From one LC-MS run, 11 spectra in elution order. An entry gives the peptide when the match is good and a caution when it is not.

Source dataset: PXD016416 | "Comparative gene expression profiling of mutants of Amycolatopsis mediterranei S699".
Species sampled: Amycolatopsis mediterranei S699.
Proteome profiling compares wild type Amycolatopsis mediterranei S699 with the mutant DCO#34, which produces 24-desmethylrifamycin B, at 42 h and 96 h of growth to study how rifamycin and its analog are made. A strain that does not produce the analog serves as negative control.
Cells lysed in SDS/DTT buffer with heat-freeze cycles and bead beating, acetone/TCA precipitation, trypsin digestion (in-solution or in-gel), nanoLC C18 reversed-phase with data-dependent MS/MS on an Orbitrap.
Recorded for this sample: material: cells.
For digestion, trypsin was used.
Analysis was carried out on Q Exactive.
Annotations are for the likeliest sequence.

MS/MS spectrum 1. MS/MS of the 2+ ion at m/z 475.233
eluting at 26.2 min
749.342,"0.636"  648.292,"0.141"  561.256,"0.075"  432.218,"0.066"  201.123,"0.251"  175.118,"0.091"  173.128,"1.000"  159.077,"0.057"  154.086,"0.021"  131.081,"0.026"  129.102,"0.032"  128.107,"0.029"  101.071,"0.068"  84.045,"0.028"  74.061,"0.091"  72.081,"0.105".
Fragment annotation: [(175.118, "y1 +R"), (432.218, "y3 +AE[+57.0215]"), (561.256, "y4 +E"), (648.292, "y5 +S"), (749.342, "y6 +T"), (201.123, "b2 +TV"), (74.061, "a1"), (173.128, "a2"), (72.081, "immonium V"), (84.045, "immonium E-H2O")]
Likeliest peptide: TVTSEAE[+57.0215]R (confidence 70%)

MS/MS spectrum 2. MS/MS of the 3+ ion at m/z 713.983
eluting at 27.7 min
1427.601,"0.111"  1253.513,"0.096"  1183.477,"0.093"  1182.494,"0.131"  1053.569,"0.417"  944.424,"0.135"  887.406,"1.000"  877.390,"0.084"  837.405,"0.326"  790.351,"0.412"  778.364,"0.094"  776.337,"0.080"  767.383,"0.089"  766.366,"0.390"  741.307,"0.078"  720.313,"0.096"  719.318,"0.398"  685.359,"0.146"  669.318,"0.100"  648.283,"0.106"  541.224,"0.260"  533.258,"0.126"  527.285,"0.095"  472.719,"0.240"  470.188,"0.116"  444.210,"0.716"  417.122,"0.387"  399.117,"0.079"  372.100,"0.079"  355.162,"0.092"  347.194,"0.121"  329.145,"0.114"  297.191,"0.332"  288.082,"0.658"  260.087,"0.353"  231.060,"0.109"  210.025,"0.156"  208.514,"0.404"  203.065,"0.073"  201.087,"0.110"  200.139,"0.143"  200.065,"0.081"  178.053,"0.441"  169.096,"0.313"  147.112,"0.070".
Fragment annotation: [(147.112, "y1 +K"), (347.194, "y3 +AE"), (533.258, "y5 +AD"), (648.283, "y6 +D"), (719.318, "y7 +A"), (790.351, "y8 +A"), (887.406, "y9 +P"), (444.210, "y9++"), (1427.601, "y15"), (778.364, "y16++ +K"), (288.082, "b2 +[+57.0215]-DD"), (417.122, "b3 +E"), (1182.494, "b11"), (1253.513, "b12 +A"), (399.117, "b3-H2O"), (260.087, "a2"), (169.096, "int. PA"), (200.139, "int. AK"), (201.087, "int. AE"), (297.191, "int. PAK"), (329.145, "int. AADA"), (355.162, "int. PAEG"), (470.188, "int. PAEGD"), (541.224, "int. PAEGDA")]
Likeliest peptide: [+57.0215]-DDEPAKPAEGDAPAADADAEK (confidence 40%) / DD[+57.0215]EPAKPAEGDAPAADADAEK (confidence 15%) / D[+57.0215]DEPAKPAEGDAPAADADAEK (confidence 15%)

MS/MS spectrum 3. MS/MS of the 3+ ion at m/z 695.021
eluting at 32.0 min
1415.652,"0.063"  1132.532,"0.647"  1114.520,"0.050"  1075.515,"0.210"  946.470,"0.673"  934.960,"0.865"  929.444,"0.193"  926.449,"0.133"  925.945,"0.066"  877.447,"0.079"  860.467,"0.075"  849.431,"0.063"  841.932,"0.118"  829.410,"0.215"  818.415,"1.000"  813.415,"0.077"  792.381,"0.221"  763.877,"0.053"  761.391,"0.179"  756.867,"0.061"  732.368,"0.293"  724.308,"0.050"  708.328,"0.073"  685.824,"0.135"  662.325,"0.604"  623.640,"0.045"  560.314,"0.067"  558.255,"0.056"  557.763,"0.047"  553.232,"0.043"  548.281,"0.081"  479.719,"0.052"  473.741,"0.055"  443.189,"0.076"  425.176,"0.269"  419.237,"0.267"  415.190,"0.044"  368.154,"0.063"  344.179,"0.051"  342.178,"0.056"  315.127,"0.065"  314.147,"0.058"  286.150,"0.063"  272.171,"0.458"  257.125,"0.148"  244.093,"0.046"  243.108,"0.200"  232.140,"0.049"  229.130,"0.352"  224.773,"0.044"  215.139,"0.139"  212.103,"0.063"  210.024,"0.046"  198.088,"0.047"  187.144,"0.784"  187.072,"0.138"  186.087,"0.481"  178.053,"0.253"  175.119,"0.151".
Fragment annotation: [(175.119, "y1 +R"), (232.140, "y2 +G"), (560.314, "y5 +QVT"), (732.368, "y7 +GD"), (860.467, "y8 +K"), (756.867, "y13++"), (792.381, "y14++ +A"), (841.932, "y15++ +V"), (877.447, "y16++ +A"), (934.960, "y17++ +D"), (623.640, "y17+++"), (215.139, "b2 +TL"), (926.449, "b17++"), (925.945, "y17-H2O++"), (946.470, "b18-NH3++"), (187.144, "a2")]
Likeliest peptide: TLDAVAEH[+57.0215]SELKGDQVTGR (confidence 30%) / TLDAVAEHSE[+57.0215]LKGDQVTGR (confidence 20%) / TLDAVAE[+57.0215]HSELKGDQVTGR (confidence 15%)

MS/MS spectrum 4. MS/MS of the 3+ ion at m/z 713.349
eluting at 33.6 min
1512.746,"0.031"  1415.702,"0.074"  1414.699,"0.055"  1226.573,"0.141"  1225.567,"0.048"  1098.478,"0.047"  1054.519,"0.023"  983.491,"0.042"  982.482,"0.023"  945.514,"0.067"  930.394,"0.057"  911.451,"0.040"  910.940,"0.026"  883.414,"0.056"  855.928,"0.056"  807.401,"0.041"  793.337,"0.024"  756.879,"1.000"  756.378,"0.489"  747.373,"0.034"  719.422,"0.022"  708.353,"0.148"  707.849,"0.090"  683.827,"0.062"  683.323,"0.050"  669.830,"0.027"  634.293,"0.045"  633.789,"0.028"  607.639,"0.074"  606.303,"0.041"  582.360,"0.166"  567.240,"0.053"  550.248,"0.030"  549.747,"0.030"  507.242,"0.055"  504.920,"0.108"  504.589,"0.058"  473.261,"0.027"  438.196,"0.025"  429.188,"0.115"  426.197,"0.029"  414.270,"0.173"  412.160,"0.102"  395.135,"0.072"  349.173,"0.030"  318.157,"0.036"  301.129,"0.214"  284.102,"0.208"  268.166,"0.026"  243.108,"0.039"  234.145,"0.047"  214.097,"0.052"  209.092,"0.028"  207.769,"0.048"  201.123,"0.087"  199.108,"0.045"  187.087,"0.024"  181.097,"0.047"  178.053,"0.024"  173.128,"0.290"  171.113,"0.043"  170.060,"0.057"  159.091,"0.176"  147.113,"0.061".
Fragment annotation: [(147.113, "y1 +K"), (414.270, "y4 +PAV"), (582.360, "y6 +PA"), (719.422, "y7 +H"), (945.514, "y9 +PE"), (473.261, "y9++"), (1414.699, "y14"), (707.849, "y14++"), (756.378, "y15++ +P"), (301.129, "b2 +WN"), (429.188, "b3 +Q"), (747.373, "y15-H2O++"), (910.940, "y18-NH3++"), (284.102, "b2-NH3"), (412.160, "b3-NH3"), (268.166, "int. PAV"), (438.196, "int. PPGGE"), (567.240, "int. PPGGEE"), (159.091, "immonium W"), (708.353, "y14++ iso1"), (1415.702, "y14 iso1")]
Likeliest peptide: WNQPTPPGGEEPEHPAPAVK (confidence 90%)
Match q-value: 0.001
Protein match: YncI copper-binding domain-containing protein (RAM_00475, A0A9R0NQ68)
Specificity: one end was not made by the enzyme

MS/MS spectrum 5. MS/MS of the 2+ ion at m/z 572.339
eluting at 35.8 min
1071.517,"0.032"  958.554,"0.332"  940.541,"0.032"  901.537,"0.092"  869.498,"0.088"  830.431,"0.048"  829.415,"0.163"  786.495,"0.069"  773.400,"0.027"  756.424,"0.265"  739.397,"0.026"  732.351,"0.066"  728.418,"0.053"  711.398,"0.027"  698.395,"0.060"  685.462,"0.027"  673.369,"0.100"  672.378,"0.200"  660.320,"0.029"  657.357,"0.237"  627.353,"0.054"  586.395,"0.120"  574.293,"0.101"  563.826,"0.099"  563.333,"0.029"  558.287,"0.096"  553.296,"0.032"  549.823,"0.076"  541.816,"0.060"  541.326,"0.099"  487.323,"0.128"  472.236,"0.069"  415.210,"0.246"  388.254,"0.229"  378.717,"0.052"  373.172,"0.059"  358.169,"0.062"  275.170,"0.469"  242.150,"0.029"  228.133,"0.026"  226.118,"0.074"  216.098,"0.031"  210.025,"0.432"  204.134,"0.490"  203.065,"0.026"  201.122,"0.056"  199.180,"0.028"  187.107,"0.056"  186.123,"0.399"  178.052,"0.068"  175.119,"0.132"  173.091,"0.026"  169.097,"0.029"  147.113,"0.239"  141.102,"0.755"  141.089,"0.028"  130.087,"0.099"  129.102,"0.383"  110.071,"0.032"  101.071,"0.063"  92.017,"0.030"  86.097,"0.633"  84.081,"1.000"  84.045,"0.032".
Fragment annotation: [(147.113, "y1 +K"), (204.134, "y2 +G"), (275.170, "y3 +A"), (388.254, "y4 +I"), (487.323, "y5 +V"), (586.395, "y6 +V"), (685.462, "y7 +V"), (786.495, "y8 +T"), (901.537, "y9 +D"), (958.554, "y10 +G"), (186.123, "b1 +[+57.0215]-K"), (358.169, "b3 +GD"), (558.287, "b5 +TV"), (657.357, "b6 +V"), (756.424, "b7 +V"), (378.717, "b7++"), (869.498, "b8 +I"), (940.541, "b9 +A"), (129.102, "y1-H2O"), (130.087, "y1-NH3"), (187.107, "y2-NH3"), (226.118, "b2-NH3"), (739.397, "b7-NH3"), (563.333, "precursor-H2O++"), (563.826, "precursor-NH3++"), (201.122, "int. TV"), (242.150, "int. IAG"), (373.172, "int. GDTV"), (84.081, "immonium K-NH3"), (86.097, "immonium L/I")]
Likeliest peptide: [+57.0215]-KGDTVVVIAGK (confidence 45%) / K[+57.0215]GDTVVVIAGK (confidence 30%)

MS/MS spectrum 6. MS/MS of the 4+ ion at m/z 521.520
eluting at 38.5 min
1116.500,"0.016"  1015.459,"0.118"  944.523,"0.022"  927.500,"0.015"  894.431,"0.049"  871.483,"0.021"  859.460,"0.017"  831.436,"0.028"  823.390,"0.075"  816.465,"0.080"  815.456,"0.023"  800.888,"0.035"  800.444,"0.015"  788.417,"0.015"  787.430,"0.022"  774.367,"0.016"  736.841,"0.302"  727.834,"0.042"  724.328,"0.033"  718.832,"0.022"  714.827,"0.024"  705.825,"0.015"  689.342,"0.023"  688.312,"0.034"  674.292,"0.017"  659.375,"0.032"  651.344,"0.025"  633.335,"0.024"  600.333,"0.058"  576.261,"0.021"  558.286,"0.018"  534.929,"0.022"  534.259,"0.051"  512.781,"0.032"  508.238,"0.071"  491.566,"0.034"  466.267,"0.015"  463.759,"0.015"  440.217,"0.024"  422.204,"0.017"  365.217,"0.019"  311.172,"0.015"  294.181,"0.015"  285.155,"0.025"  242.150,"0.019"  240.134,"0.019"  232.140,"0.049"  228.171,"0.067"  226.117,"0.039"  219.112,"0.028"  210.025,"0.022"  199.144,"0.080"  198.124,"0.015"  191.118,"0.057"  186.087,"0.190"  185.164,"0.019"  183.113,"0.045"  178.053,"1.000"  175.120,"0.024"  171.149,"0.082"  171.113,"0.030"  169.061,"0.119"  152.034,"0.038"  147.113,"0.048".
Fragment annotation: [(175.120, "y1 +R"), (232.140, "y2 +G"), (724.328, "y6"), (1015.459, "y8 +PH[+57.0215]"), (508.238, "y8++"), (1116.500, "y9 +T"), (688.312, "y12++ +GTT"), (736.841, "y13++ +P"), (491.566, "y13+++"), (800.888, "y14++ +K"), (534.259, "y14+++"), (633.335, "y17+++ +VVV"), (186.087, "b2 +GQ"), (285.155, "b3 +V"), (788.417, "b15++"), (727.834, "y13-H2O++"), (169.061, "b2-NH3"), (466.267, "b5-NH3")]
Likeliest peptide: GQVVVKPGTTTPH[+57.0215]TDFEGR (confidence 70%)

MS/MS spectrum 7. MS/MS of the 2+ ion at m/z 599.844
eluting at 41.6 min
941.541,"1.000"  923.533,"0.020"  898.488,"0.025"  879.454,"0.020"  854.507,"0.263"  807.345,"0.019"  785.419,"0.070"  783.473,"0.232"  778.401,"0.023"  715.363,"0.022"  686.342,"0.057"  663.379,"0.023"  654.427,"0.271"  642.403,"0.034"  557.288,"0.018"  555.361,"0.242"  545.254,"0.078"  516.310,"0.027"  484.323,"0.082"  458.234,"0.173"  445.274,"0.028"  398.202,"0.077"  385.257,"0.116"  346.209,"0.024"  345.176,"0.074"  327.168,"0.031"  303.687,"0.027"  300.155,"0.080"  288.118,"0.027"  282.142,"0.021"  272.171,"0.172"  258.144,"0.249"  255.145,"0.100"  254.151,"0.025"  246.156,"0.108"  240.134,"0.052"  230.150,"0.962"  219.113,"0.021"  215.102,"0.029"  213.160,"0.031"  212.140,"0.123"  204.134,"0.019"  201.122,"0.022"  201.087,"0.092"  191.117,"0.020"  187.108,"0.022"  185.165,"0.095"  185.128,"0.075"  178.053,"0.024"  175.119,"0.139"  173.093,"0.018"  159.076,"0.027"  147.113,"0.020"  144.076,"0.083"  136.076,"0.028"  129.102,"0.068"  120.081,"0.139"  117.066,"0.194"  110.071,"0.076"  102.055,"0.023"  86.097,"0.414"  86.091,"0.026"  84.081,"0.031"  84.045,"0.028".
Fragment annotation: [(175.119, "y1 +R"), (272.171, "y2 +P"), (385.257, "y3 +I"), (484.323, "y4 +V"), (555.361, "y5 +A"), (654.427, "y6 +V"), (783.473, "y7 +E"), (854.507, "y8 +A"), (941.541, "y9 +S"), (258.144, "b2 +[+57.0215]-SL"), (345.176, "b3 +S"), (545.254, "b5 +AE"), (715.363, "b7 +VA"), (255.145, "y2-NH3"), (923.533, "y9-H2O"), (240.134, "b2-H2O"), (327.168, "b3-H2O"), (398.202, "b4-H2O"), (117.066, "a1"), (230.150, "a2"), (159.076, "int. SA"), (173.093, "int. AE-CO"), (185.165, "int. VI-CO"), (201.087, "int. AE"), (201.122, "int. LS"), (213.160, "int. VI"), (282.142, "int. AEV-H2O"), (288.118, "int. SAE"), (300.155, "int. AEV"), (84.045, "immonium E-H2O"), (86.097, "immonium L/I"), (102.055, "immonium E")]
Likeliest peptide: [+57.0215]-SLSAEVAVIPR (confidence 65%)

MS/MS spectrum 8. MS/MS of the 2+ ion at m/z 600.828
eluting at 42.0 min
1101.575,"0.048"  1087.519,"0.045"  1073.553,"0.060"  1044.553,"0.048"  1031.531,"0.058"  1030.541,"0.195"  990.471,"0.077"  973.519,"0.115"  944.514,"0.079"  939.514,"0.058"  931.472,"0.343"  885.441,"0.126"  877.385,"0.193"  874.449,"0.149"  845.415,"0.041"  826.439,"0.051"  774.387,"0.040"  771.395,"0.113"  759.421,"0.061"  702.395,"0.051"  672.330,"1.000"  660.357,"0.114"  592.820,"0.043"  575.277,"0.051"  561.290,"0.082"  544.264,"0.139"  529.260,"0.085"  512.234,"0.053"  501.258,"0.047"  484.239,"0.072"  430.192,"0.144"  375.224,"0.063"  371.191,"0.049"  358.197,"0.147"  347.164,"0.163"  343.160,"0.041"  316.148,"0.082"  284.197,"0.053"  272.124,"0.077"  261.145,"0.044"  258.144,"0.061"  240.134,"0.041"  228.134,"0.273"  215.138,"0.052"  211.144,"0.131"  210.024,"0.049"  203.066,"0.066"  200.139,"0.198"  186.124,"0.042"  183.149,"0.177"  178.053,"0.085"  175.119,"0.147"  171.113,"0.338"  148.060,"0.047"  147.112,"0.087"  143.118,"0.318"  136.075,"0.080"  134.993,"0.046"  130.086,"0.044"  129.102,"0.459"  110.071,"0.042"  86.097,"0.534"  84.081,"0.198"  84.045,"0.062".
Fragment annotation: [(147.112, "y1 +K"), (375.224, "y3 +VE"), (561.290, "y4 +E[+57.0215]"), (660.357, "y5 +V"), (759.421, "y6 +V"), (874.449, "y7 +D"), (931.472, "y8 +G"), (1030.541, "y9 +V"), (1101.575, "y10 +A"), (171.113, "b2 +VA"), (129.102, "y1-H2O"), (130.086, "y1-NH3"), (258.144, "y2-H2O"), (358.197, "y3-NH3"), (544.264, "y4-NH3"), (143.118, "a2"), (228.134, "int. AVG"), (272.124, "int. VGD"), (343.160, "int. AVGD"), (371.191, "int. VGDV"), (84.045, "immonium E-H2O"), (84.081, "immonium K-NH3")]
Likeliest peptide: VAVGDVVE[+57.0215]VEK (confidence 75%)

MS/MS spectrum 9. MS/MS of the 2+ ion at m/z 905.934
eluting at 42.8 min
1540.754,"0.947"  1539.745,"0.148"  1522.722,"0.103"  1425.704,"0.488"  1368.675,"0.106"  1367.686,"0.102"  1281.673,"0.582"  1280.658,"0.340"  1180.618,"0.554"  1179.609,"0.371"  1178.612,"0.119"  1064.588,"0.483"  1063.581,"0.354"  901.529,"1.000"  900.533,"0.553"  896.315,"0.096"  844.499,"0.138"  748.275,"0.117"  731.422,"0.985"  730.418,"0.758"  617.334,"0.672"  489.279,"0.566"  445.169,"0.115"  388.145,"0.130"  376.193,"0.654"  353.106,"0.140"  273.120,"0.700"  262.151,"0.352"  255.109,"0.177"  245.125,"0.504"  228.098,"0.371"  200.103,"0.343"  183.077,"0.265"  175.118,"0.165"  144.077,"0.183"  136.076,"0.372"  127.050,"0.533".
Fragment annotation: [(175.118, "y1 +R"), (262.151, "y2 +S"), (376.193, "y3 +N"), (489.279, "y4 +I"), (617.334, "y5 +Q"), (730.418, "y6 +L"), (900.533, "y8 +GI"), (1063.581, "y9 +Y"), (1178.612, "y10 +D"), (273.120, "b2 +[+57.0215]-NT"), (388.145, "b3 +D"), (445.169, "b4 +G"), (748.275, "b7 +STD"), (255.109, "b2-H2O"), (144.077, "a1"), (245.125, "a2"), (136.076, "immonium Y")]
Likeliest peptide: [+57.0215]-NTDGSTDYGILQINSR (confidence 70%)

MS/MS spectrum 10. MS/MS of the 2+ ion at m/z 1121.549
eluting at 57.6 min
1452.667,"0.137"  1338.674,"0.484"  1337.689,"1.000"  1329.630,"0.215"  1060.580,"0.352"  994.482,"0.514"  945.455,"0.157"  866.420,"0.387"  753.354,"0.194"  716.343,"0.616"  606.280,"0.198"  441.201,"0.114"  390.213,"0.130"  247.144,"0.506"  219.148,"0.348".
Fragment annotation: [(390.213, "y4"), (606.280, "y6 +SE"), (753.354, "y7 +F"), (866.420, "y8 +L"), (994.482, "y9 +Q"), (1337.689, "y12 +PFV"), (247.144, "b2 +VF"), (219.148, "a2")]
Likeliest peptide: VFLDADQDPFVQLFSESAGR picked at isotope +1 (confidence 90%)
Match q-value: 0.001
Protein match: Phosphoribosylformylglycinamidine synthase subunit PurL (purL, A0A9R0UED3)

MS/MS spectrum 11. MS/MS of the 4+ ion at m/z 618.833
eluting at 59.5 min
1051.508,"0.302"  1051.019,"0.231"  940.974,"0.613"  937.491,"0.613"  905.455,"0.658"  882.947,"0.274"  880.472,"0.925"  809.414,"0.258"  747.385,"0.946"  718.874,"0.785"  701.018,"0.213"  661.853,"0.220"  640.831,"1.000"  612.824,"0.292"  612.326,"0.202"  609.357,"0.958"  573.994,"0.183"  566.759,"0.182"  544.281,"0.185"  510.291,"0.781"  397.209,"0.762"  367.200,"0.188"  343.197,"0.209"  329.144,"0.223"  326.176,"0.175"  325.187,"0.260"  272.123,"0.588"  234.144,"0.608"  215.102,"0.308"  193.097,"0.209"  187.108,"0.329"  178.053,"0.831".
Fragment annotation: [(234.144, "y2 +SK"), (397.209, "y3 +Y"), (510.291, "y4 +I"), (609.357, "y5 +V"), (880.472, "y7 +D[+57.0215]V"), (937.491, "y8 +G"), (612.326, "b11++"), (661.853, "b12++ +V"), (718.874, "b13++ +N"), (882.947, "b16++ +VGD[+57.0215]"), (187.108, "int. DV-CO"), (215.102, "int. DV"), (272.123, "int. D[+57.0215]V"), (329.144, "int. DVN"), (612.824, "b11++ iso1")]
Likeliest peptide: IDDKGNRVPLDVNVGD[+57.0215]VVIYSK (confidence 25%) / [+57.0215]-IDDKGNRVPLDVNVGDVVIYSK (confidence 5%)